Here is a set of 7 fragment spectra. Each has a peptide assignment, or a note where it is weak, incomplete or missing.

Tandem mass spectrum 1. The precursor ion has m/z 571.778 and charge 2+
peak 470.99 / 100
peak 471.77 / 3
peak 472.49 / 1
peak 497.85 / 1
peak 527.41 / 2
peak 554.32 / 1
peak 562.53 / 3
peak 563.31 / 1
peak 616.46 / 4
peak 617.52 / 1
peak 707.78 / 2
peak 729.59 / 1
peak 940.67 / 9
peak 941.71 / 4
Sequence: AMPNIFM(+15.99)FR
Assignment confidence: 75%
Fragment ions:
peak 470.99 / 100 y7(2+)
peak 471.77 / 3 n/a
peak 472.49 / 1 n/a
peak 497.85 / 1 n/a
peak 527.41 / 2 b5
peak 554.32 / 1 n/a
peak 562.53 / 3 n/a
peak 563.31 / 1 n/a
peak 616.46 / 4 y4
peak 617.52 / 1 y4+i
peak 707.78 / 2 n/a
peak 729.59 / 1 n/a
peak 940.67 / 9 y7
peak 941.71 / 4 y7+i

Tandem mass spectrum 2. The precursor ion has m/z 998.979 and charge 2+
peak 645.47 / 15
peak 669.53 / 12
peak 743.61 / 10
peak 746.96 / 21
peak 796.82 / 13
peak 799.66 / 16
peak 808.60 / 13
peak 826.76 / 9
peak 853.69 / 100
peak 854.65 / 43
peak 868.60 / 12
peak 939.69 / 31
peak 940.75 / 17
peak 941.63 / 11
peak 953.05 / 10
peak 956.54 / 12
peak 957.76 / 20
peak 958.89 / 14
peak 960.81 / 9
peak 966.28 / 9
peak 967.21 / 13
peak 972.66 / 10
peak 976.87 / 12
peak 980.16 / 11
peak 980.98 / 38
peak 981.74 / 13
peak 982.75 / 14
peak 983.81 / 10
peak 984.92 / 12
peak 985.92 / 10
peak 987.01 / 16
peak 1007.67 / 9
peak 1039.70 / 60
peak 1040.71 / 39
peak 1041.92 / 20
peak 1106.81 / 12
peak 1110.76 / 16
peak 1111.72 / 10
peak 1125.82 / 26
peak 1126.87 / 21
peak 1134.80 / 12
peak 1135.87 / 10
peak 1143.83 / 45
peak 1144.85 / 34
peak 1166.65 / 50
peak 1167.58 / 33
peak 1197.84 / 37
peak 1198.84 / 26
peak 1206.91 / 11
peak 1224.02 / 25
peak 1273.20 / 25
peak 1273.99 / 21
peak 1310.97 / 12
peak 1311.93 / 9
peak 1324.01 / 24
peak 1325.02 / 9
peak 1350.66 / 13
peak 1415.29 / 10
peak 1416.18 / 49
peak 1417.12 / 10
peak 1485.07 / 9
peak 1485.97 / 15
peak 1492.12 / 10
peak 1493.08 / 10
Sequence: DQEVTLLSAWPSPYSM(+15.99)R with an M+1 precursor
Assignment confidence: 75%
Fragment ions:
peak 645.47 / 15 n/a
peak 669.53 / 12 y5 or b6-NH3
peak 743.61 / 10 n/a
peak 746.96 / 21 n/a
peak 796.82 / 13 n/a
peak 799.66 / 16 b7
peak 808.60 / 13 n/a
peak 826.76 / 9 n/a
peak 853.69 / 100 y7
peak 854.65 / 43 y7+i
peak 868.60 / 12 n/a
peak 939.69 / 31 b9-H2O
peak 940.75 / 17 b9-H2O+i
peak 941.63 / 11 n/a
peak 953.05 / 10 n/a
peak 956.54 / 12 n/a
peak 957.76 / 20 b9
peak 958.89 / 14 b9+i
peak 960.81 / 9 n/a
peak 966.28 / 9 n/a
peak 967.21 / 13 n/a
peak 972.66 / 10 n/a
peak 976.87 / 12 n/a
peak 980.16 / 11 n/a
peak 980.98 / 38 n/a
peak 981.74 / 13 n/a
peak 982.75 / 14 n/a
peak 983.81 / 10 n/a
peak 984.92 / 12 n/a
peak 985.92 / 10 n/a
peak 987.01 / 16 n/a
peak 1007.67 / 9 n/a
peak 1039.70 / 60 y8
peak 1040.71 / 39 y8+i
peak 1041.92 / 20 n/a
peak 1106.81 / 12 n/a
peak 1110.76 / 16 y9
peak 1111.72 / 10 y9+i
peak 1125.82 / 26 b10-H2O
peak 1126.87 / 21 b10-H2O+i
peak 1134.80 / 12 n/a
peak 1135.87 / 10 n/a
peak 1143.83 / 45 b10
peak 1144.85 / 34 b10+i
peak 1166.65 / 50 n/a
peak 1167.58 / 33 n/a
peak 1197.84 / 37 y10
peak 1198.84 / 26 y10+i
peak 1206.91 / 11 n/a
peak 1224.02 / 25 n/a
peak 1273.20 / 25 n/a
peak 1273.99 / 21 n/a
peak 1310.97 / 12 n/a
peak 1311.93 / 9 n/a
peak 1324.01 / 24 n/a
peak 1325.02 / 9 n/a
peak 1350.66 / 13 n/a
peak 1415.29 / 10 n/a
peak 1416.18 / 49 n/a
peak 1417.12 / 10 n/a
peak 1485.07 / 9 n/a
peak 1485.97 / 15 n/a
peak 1492.12 / 10 n/a
peak 1493.08 / 10 n/a

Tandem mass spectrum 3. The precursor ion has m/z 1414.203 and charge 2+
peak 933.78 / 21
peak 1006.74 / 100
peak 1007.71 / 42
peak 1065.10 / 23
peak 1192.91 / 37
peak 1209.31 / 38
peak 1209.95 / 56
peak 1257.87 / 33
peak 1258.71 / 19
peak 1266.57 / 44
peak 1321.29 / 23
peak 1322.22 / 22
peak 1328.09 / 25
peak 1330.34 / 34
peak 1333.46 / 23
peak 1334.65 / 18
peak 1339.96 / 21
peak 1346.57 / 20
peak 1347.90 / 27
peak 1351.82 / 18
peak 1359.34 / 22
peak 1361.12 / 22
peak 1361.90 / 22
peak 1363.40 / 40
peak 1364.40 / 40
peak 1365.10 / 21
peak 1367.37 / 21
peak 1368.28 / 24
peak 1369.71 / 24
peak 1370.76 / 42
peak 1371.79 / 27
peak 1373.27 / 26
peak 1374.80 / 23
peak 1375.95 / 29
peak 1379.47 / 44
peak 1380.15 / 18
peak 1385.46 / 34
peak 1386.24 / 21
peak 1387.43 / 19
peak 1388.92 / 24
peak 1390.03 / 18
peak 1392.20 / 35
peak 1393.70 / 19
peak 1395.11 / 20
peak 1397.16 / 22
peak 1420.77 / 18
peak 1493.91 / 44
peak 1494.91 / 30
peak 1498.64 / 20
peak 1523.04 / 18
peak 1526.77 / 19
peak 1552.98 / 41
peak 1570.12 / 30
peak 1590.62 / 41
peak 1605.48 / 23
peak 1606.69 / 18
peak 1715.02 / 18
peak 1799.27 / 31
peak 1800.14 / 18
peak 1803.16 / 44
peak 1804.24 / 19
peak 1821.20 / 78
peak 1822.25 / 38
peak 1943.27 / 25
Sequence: APQIPGVEHVGGDMFVSVPQGDAIFMK with an M+1 precursor
Assignment confidence: 40%
Fragment ions:
peak 933.78 / 21 n/a
peak 1006.74 / 100 y9
peak 1007.71 / 42 y9+i
peak 1065.10 / 23 n/a
peak 1192.91 / 37 y11
peak 1209.31 / 38 y23(2+)
peak 1209.95 / 56 n/a
peak 1257.87 / 33 b13
peak 1258.71 / 19 b13+i
peak 1266.57 / 44 n/a
peak 1321.29 / 23 n/a
peak 1322.22 / 22 n/a
peak 1328.09 / 25 n/a
peak 1330.34 / 34 n/a
peak 1333.46 / 23 n/a
peak 1334.65 / 18 n/a
peak 1339.96 / 21 n/a
peak 1346.57 / 20 n/a
peak 1347.90 / 27 n/a
peak 1351.82 / 18 n/a
peak 1359.34 / 22 n/a
peak 1361.12 / 22 n/a
peak 1361.90 / 22 n/a
peak 1363.40 / 40 n/a
peak 1364.40 / 40 n/a
peak 1365.10 / 21 n/a
peak 1367.37 / 21 n/a
peak 1368.28 / 24 n/a
peak 1369.71 / 24 n/a
peak 1370.76 / 42 n/a
peak 1371.79 / 27 n/a
peak 1373.27 / 26 n/a
peak 1374.80 / 23 n/a
peak 1375.95 / 29 n/a
peak 1379.47 / 44 n/a
peak 1380.15 / 18 n/a
peak 1385.46 / 34 n/a
peak 1386.24 / 21 n/a
peak 1387.43 / 19 n/a
peak 1388.92 / 24 b14
peak 1390.03 / 18 b14+i
peak 1392.20 / 35 n/a
peak 1393.70 / 19 n/a
peak 1395.11 / 20 n/a
peak 1397.16 / 22 n/a
peak 1420.77 / 18 n/a
peak 1493.91 / 44 n/a
peak 1494.91 / 30 n/a
peak 1498.64 / 20 n/a
peak 1523.04 / 18 n/a
peak 1526.77 / 19 n/a
peak 1552.98 / 41 n/a
peak 1570.12 / 30 y14
peak 1590.62 / 41 n/a
peak 1605.48 / 23 n/a
peak 1606.69 / 18 n/a
peak 1715.02 / 18 n/a
peak 1799.27 / 31 y17
peak 1800.14 / 18 y17+i
peak 1803.16 / 44 b18-H2O
peak 1804.24 / 19 b18-H2O+i
peak 1821.20 / 78 b18
peak 1822.25 / 38 b18+i
peak 1943.27 / 25 n/a

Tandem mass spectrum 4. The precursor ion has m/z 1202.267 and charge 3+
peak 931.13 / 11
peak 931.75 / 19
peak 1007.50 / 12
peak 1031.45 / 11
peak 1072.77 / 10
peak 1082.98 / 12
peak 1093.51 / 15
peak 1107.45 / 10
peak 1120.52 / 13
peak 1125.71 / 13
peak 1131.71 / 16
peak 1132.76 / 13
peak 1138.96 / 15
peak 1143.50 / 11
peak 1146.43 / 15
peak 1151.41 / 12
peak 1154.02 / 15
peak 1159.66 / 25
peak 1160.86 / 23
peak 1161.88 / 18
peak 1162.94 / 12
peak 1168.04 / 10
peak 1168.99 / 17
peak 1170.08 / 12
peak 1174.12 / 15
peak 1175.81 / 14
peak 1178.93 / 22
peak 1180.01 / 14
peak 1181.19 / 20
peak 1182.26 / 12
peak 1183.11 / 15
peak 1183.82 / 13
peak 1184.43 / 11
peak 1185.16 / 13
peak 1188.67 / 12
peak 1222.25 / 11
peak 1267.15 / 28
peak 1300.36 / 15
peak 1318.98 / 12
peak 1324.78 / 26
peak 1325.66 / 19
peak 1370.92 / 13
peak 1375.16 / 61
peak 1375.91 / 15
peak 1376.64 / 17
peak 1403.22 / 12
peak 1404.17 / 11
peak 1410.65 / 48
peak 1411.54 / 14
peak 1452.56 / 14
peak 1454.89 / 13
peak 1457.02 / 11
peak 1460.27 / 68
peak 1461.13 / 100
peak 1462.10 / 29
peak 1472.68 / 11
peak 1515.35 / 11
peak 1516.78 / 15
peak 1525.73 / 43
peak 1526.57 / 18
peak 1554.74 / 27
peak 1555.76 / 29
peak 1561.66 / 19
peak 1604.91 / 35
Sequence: LVLASAETATDVDYAAILGVIGHEYFHN(+0.98)WTGNR
Assignment confidence: 20%
Close rivals: LVLASAETATDVDYAAILGVIGHEYFHNWTGN(+0.98)R - 15%
Fragment ions, assuming the first:
peak 931.13 / 11 n/a
peak 931.75 / 19 n/a
peak 1007.50 / 12 n/a
peak 1031.45 / 11 n/a
peak 1072.77 / 10 b11 or b22(2+)
peak 1082.98 / 12 n/a
peak 1093.51 / 15 n/a
peak 1107.45 / 10 n/a
peak 1120.52 / 13 n/a
peak 1125.71 / 13 n/a
peak 1131.71 / 16 n/a
peak 1132.76 / 13 n/a
peak 1138.96 / 15 n/a
peak 1143.50 / 11 n/a
peak 1146.43 / 15 n/a
peak 1151.41 / 12 n/a
peak 1154.02 / 15 n/a
peak 1159.66 / 25 n/a
peak 1160.86 / 23 n/a
peak 1161.88 / 18 n/a
peak 1162.94 / 12 n/a
peak 1168.04 / 10 n/a
peak 1168.99 / 17 n/a
peak 1170.08 / 12 n/a
peak 1174.12 / 15 n/a
peak 1175.81 / 14 n/a
peak 1178.93 / 22 n/a
peak 1180.01 / 14 n/a
peak 1181.19 / 20 n/a
peak 1182.26 / 12 n/a
peak 1183.11 / 15 n/a
peak 1183.82 / 13 n/a
peak 1184.43 / 11 n/a
peak 1185.16 / 13 n/a
peak 1188.67 / 12 n/a
peak 1222.25 / 11 n/a
peak 1267.15 / 28 n/a
peak 1300.36 / 15 n/a
peak 1318.98 / 12 n/a
peak 1324.78 / 26 y10 or y23(2+)
peak 1325.66 / 19 n/a
peak 1370.92 / 13 n/a
peak 1375.16 / 61 y24(2+)
peak 1375.91 / 15 n/a
peak 1376.64 / 17 n/a
peak 1403.22 / 12 n/a
peak 1404.17 / 11 n/a
peak 1410.65 / 48 y25(2+)
peak 1411.54 / 14 n/a
peak 1452.56 / 14 n/a
peak 1454.89 / 13 n/a
peak 1457.02 / 11 n/a
peak 1460.27 / 68 n/a
peak 1461.13 / 100 y26(2+)
peak 1462.10 / 29 n/a
peak 1472.68 / 11 n/a
peak 1515.35 / 11 n/a
peak 1516.78 / 15 n/a
peak 1525.73 / 43 y27(2+)
peak 1526.57 / 18 n/a
peak 1554.74 / 27 n/a
peak 1555.76 / 29 n/a
peak 1561.66 / 19 y28(2+)
peak 1604.91 / 35 y29(2+)

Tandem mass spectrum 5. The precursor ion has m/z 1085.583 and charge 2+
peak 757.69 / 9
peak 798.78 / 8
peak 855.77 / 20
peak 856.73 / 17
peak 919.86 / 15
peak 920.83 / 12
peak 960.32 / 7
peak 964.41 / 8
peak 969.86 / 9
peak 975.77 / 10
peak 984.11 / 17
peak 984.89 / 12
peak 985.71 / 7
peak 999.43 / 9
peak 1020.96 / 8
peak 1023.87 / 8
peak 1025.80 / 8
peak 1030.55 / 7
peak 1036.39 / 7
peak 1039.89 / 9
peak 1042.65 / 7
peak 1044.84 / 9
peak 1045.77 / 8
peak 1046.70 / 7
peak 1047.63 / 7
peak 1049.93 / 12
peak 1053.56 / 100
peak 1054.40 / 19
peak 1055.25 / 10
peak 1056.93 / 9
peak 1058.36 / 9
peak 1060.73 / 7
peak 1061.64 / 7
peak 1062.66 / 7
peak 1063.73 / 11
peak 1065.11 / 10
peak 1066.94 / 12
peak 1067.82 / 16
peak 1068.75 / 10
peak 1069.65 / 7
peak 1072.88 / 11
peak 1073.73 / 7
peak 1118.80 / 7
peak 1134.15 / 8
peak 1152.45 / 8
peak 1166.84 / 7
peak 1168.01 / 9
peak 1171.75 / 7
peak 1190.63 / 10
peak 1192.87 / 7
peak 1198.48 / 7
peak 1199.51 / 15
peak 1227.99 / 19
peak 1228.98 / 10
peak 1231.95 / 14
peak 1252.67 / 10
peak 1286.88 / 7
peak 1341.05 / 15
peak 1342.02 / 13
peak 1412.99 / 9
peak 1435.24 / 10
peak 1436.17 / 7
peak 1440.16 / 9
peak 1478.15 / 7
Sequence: GDLM(+15.99)LALVLFGHEPTVIEAK with an M+1 precursor
Assignment confidence: 30%
Fragment ions:
peak 757.69 / 9 y7
peak 798.78 / 8 n/a
peak 855.77 / 20 n/a
peak 856.73 / 17 n/a
peak 919.86 / 15 n/a
peak 920.83 / 12 n/a
peak 960.32 / 7 n/a
peak 964.41 / 8 n/a
peak 969.86 / 9 n/a
peak 975.77 / 10 n/a
peak 984.11 / 17 n/a
peak 984.89 / 12 n/a
peak 985.71 / 7 n/a
peak 999.43 / 9 n/a
peak 1020.96 / 8 n/a
peak 1023.87 / 8 n/a
peak 1025.80 / 8 n/a
peak 1030.55 / 7 n/a
peak 1036.39 / 7 n/a
peak 1039.89 / 9 n/a
peak 1042.65 / 7 n/a
peak 1044.84 / 9 n/a
peak 1045.77 / 8 n/a
peak 1046.70 / 7 n/a
peak 1047.63 / 7 n/a
peak 1049.93 / 12 n/a
peak 1053.56 / 100 n/a
peak 1054.40 / 19 n/a
peak 1055.25 / 10 n/a
peak 1056.93 / 9 n/a
peak 1058.36 / 9 n/a
peak 1060.73 / 7 n/a
peak 1061.64 / 7 a10
peak 1062.66 / 7 y10-H2O
peak 1063.73 / 11 n/a
peak 1065.11 / 10 n/a
peak 1066.94 / 12 n/a
peak 1067.82 / 16 n/a
peak 1068.75 / 10 n/a
peak 1069.65 / 7 n/a
peak 1072.88 / 11 n/a
peak 1073.73 / 7 n/a
peak 1118.80 / 7 n/a
peak 1134.15 / 8 n/a
peak 1152.45 / 8 n/a
peak 1166.84 / 7 n/a
peak 1168.01 / 9 n/a
peak 1171.75 / 7 n/a
peak 1190.63 / 10 n/a
peak 1192.87 / 7 n/a
peak 1198.48 / 7 n/a
peak 1199.51 / 15 n/a
peak 1227.99 / 19 n/a
peak 1228.98 / 10 n/a
peak 1231.95 / 14 n/a
peak 1252.67 / 10 n/a
peak 1286.88 / 7 n/a
peak 1341.05 / 15 n/a
peak 1342.02 / 13 n/a
peak 1412.99 / 9 n/a
peak 1435.24 / 10 n/a
peak 1436.17 / 7 n/a
peak 1440.16 / 9 n/a
peak 1478.15 / 7 n/a

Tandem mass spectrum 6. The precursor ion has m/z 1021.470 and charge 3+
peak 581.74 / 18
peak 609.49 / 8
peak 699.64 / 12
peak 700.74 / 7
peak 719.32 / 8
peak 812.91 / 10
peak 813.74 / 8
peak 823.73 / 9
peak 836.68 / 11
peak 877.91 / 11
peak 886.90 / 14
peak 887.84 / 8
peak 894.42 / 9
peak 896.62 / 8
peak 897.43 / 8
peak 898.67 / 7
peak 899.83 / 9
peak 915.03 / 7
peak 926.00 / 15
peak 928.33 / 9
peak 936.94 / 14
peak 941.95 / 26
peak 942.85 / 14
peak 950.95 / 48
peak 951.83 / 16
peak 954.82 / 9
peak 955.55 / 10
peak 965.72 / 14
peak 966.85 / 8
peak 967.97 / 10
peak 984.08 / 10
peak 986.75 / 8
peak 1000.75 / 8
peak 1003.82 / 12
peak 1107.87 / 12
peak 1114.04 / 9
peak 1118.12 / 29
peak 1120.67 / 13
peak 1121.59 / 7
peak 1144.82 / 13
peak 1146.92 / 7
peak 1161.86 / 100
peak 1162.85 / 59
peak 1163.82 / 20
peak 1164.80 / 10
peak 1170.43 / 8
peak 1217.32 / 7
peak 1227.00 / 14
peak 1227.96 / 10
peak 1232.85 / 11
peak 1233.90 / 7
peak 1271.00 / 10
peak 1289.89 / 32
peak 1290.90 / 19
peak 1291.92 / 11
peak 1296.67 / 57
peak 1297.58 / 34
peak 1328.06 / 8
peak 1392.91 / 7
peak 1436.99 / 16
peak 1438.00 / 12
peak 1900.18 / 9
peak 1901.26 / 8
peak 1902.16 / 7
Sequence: FHDVGQ(+0.98)FWFLDTMFGAPVENLSNM(+15.99)NK with an M+1 precursor
Assignment confidence: 45%
Close rivals: FHDVGQFWFLDTMFGAPVEN(+0.98)LSNM(+15.99)NK with an M+1 precursor - 40%
Fragment ions, assuming the first:
peak 581.74 / 18 y10(2+)
peak 609.49 / 8 y5
peak 699.64 / 12 n/a
peak 700.74 / 7 n/a
peak 719.32 / 8 y13(2+)
peak 812.91 / 10 n/a
peak 813.74 / 8 n/a
peak 823.73 / 9 n/a
peak 836.68 / 11 y7
peak 877.91 / 11 n/a
peak 886.90 / 14 n/a
peak 887.84 / 8 n/a
peak 894.42 / 9 n/a
peak 896.62 / 8 n/a
peak 897.43 / 8 n/a
peak 898.67 / 7 n/a
peak 899.83 / 9 n/a
peak 915.03 / 7 n/a
peak 926.00 / 15 n/a
peak 928.33 / 9 n/a
peak 936.94 / 14 n/a
peak 941.95 / 26 n/a
peak 942.85 / 14 n/a
peak 950.95 / 48 b16(2+)
peak 951.83 / 16 n/a
peak 954.82 / 9 n/a
peak 955.55 / 10 n/a
peak 965.72 / 14 y8
peak 966.85 / 8 y8+i
peak 967.97 / 10 n/a
peak 984.08 / 10 n/a
peak 986.75 / 8 n/a
peak 1000.75 / 8 b8-H2O
peak 1003.82 / 12 n/a
peak 1107.87 / 12 n/a
peak 1114.04 / 9 n/a
peak 1118.12 / 29 n/a
peak 1120.67 / 13 n/a
peak 1121.59 / 7 n/a
peak 1144.82 / 13 y10-NH3
peak 1146.92 / 7 n/a
peak 1161.86 / 100 y10
peak 1162.85 / 59 y10+i
peak 1163.82 / 20 n/a
peak 1164.80 / 10 n/a
peak 1170.43 / 8 n/a
peak 1217.32 / 7 n/a
peak 1227.00 / 14 n/a
peak 1227.96 / 10 n/a
peak 1232.85 / 11 y11
peak 1233.90 / 7 y11+i
peak 1271.00 / 10 b22(2+)
peak 1289.89 / 32 y12
peak 1290.90 / 19 y12+i
peak 1291.92 / 11 n/a
peak 1296.67 / 57 n/a
peak 1297.58 / 34 n/a
peak 1328.06 / 8 b23(2+)
peak 1392.91 / 7 n/a
peak 1436.99 / 16 y13
peak 1438.00 / 12 y13+i
peak 1900.18 / 9 n/a
peak 1901.26 / 8 n/a
peak 1902.16 / 7 n/a

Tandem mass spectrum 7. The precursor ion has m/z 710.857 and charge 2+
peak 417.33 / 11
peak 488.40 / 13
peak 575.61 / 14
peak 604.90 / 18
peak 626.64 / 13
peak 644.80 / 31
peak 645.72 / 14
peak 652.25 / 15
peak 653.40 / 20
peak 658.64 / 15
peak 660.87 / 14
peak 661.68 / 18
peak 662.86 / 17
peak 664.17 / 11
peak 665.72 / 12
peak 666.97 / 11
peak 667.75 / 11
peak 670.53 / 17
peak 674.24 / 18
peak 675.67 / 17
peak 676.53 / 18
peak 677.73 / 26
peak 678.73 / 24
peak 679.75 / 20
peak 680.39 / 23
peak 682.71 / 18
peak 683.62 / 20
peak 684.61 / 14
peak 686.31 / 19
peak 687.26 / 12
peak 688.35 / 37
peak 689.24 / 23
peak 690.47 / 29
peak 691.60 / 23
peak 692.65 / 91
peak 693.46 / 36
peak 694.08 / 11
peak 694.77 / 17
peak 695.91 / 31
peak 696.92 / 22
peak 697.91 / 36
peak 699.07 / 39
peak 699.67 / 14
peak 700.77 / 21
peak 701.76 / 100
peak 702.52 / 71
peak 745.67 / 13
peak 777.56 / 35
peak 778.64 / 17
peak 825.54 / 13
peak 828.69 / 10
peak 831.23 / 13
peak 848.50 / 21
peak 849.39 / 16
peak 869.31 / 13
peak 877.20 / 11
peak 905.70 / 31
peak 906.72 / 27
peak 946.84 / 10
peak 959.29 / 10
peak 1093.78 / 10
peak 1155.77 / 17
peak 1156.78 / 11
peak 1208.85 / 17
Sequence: VLN(+0.98)STGATTSAANGR
Assignment confidence: 95%
Mods: deamidation on N3
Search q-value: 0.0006
Order not shown by the fragments: S4-T5, A12-R15
Fragment ions:
peak 417.33 / 11 y4
peak 488.40 / 13 y5
peak 575.61 / 14 y6
peak 604.90 / 18 n/a
peak 626.64 / 13 n/a
peak 644.80 / 31 n/a
peak 645.72 / 14 n/a
peak 652.25 / 15 n/a
peak 653.40 / 20 n/a
peak 658.64 / 15 n/a
peak 660.87 / 14 n/a
peak 661.68 / 18 y14(2+)
peak 662.86 / 17 n/a
peak 664.17 / 11 n/a
peak 665.72 / 12 n/a
peak 666.97 / 11 n/a
peak 667.75 / 11 n/a
peak 670.53 / 17 n/a
peak 674.24 / 18 n/a
peak 675.67 / 17 n/a
peak 676.53 / 18 y7
peak 677.73 / 26 n/a
peak 678.73 / 24 n/a
peak 679.75 / 20 n/a
peak 680.39 / 23 n/a
peak 682.71 / 18 n/a
peak 683.62 / 20 n/a
peak 684.61 / 14 n/a
peak 686.31 / 19 n/a
peak 687.26 / 12 n/a
peak 688.35 / 37 n/a
peak 689.24 / 23 n/a
peak 690.47 / 29 n/a
peak 691.60 / 23 n/a
peak 692.65 / 91 n/a
peak 693.46 / 36 n/a
peak 694.08 / 11 n/a
peak 694.77 / 17 n/a
peak 695.91 / 31 n/a
peak 696.92 / 22 n/a
peak 697.91 / 36 n/a
peak 699.07 / 39 n/a
peak 699.67 / 14 n/a
peak 700.77 / 21 n/a
peak 701.76 / 100 prec-H2O(2+)
peak 702.52 / 71 n/a
peak 745.67 / 13 b8
peak 777.56 / 35 y8
peak 778.64 / 17 y8+i
peak 825.54 / 13 n/a
peak 828.69 / 10 n/a
peak 831.23 / 13 n/a
peak 848.50 / 21 y9
peak 849.39 / 16 n/a
peak 869.31 / 13 n/a
peak 877.20 / 11 n/a
peak 905.70 / 31 y10
peak 906.72 / 27 n/a
peak 946.84 / 10 n/a
peak 959.29 / 10 n/a
peak 1093.78 / 10 y12
peak 1155.77 / 17 n/a
peak 1156.78 / 11 n/a
peak 1208.85 / 17 y13

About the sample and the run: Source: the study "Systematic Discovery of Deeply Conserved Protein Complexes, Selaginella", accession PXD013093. The sample material stems from Selaginella moellendorffii. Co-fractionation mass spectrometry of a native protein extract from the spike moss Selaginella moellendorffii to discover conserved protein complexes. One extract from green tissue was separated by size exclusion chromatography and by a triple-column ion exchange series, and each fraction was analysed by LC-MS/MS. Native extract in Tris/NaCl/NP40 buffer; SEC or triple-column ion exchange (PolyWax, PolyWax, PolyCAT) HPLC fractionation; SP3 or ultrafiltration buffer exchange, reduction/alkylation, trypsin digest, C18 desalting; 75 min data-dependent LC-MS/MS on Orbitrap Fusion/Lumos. The peptides result from digestion with trypsin. Instrument = Orbitrap Fusion Lumos. Fragment masses are of low resolution, good to about 0.5 m/z.